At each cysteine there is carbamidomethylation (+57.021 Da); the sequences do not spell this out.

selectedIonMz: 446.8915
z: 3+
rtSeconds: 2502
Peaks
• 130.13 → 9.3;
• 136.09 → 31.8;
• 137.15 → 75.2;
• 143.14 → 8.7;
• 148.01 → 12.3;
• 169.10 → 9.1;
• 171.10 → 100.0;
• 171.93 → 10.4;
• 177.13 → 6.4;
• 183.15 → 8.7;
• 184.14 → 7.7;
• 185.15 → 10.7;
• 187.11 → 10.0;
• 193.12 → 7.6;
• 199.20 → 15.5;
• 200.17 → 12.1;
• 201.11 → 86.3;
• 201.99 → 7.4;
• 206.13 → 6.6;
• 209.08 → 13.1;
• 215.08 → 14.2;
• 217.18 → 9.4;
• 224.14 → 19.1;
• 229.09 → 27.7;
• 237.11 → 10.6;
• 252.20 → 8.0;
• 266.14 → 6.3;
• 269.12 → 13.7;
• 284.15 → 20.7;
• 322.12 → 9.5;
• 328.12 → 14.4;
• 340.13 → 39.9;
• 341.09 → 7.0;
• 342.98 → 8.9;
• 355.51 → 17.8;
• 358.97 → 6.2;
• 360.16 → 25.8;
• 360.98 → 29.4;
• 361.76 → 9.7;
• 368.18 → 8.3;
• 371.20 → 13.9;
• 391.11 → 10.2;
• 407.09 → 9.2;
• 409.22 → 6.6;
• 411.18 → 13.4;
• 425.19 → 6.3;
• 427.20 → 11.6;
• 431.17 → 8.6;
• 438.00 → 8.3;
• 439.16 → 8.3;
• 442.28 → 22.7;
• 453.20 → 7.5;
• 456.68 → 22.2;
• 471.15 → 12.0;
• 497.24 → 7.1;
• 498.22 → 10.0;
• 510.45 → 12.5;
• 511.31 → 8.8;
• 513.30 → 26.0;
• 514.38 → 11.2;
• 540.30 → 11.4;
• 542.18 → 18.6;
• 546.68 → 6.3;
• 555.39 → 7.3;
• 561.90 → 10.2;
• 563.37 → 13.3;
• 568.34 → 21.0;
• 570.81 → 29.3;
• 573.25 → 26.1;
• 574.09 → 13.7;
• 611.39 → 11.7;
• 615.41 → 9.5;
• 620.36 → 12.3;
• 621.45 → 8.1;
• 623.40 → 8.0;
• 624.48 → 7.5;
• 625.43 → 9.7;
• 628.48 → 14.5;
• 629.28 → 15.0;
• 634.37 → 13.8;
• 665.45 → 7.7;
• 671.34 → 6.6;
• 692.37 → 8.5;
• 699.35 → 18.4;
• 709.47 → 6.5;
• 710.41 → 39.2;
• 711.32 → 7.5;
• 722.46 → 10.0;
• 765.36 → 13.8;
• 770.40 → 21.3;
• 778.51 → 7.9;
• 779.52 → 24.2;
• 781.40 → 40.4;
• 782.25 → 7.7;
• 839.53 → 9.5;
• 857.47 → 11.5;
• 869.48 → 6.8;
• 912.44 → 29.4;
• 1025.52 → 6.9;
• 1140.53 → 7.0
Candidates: {"VVDLMAHMASK[Label:13C(6)15N(2)]E": 0.99}
Mods: a heavy SILAC label on K11
Monoisotopic mass: 1337.6563 Da
Explained intensity: 33%
Bonds covered: 11 of 11
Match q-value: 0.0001
Species: Homo sapiens
Order taken from the database: none
Fragment matches: y1 at 148.01, a2 at 171.10, b2 at 199.20, y2-H2O at 266.14, y2 at 284.15, y3 at 371.20, y7²⁺ at 391.11, b4-H2O at 409.22, y4-NH3 at 425.19, b4 at 427.20, y4 at 442.28, y8²⁺ at 456.68, y9²⁺ at 513.30, b5-H2O at 540.30, y10²⁺ at 570.81, y5 at 573.25, y11²⁺ at 620.36, b6 at 629.28, y6 at 710.41, y6 13C at 711.32, y7 at 781.40, y7 13C at 782.25, y8 at 912.44, y9 at 1025.52, y10 at 1140.53

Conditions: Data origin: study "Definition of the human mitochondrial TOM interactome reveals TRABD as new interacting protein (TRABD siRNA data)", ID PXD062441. organism=Homo sapiens. Sample details: strain: HEK293 Flp-In T-REx; material: whole cell lysate; medium: SILAC DMEM high glucose with 10% dialyzed FBS; time: 72 h after siRNA transfection; silac mix: TRABD siRNA versus non-targeting siRNA. Proteolysis was carried out with trypsin. Run on Orbitrap Ascend, fragmented with HCD. Low-resolution MS/MS; allow 0.5 m/z on fragment masses.